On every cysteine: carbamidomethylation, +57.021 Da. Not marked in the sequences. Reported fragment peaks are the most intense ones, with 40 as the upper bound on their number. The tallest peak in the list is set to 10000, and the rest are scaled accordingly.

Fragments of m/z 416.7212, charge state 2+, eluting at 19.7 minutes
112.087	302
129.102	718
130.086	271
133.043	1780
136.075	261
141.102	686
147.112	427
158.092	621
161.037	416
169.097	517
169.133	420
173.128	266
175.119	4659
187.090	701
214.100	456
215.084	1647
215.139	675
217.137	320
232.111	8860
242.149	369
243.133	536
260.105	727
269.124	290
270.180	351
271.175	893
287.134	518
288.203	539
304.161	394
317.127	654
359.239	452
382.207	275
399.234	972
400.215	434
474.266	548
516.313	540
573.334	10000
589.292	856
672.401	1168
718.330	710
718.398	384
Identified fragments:
- 573.334: y5
- 232.111: a2
- 175.119: y1
- 133.043: a1
- 672.401: y6
- 399.234: y3-H2O
- 260.105: b2
- 215.139: int(IE-CO)
- 317.127: b3
- 158.092: y1-NH3
- 516.313: y4
- 243.133: int(IE)
- 287.134: y2-NH3
- 400.215: y3-NH3
- 304.161: y2
- 270.180: int(GVI)
- 112.087: R-NH3 immonium
Suggested sequence: CVGVIER [99%]
Calculated monoisotopic mass: 831.4273 Da
Matched intensity: 73%
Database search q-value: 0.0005
Observed mass: 831.428 Da

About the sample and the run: The sample was sourced from Actinia fragacea. Sample conditions: material: nematocysts; extract: SDT buffer protein extract, trypsin digest. The proteins had been digested by trypsin. The data come from Q Exactive HF.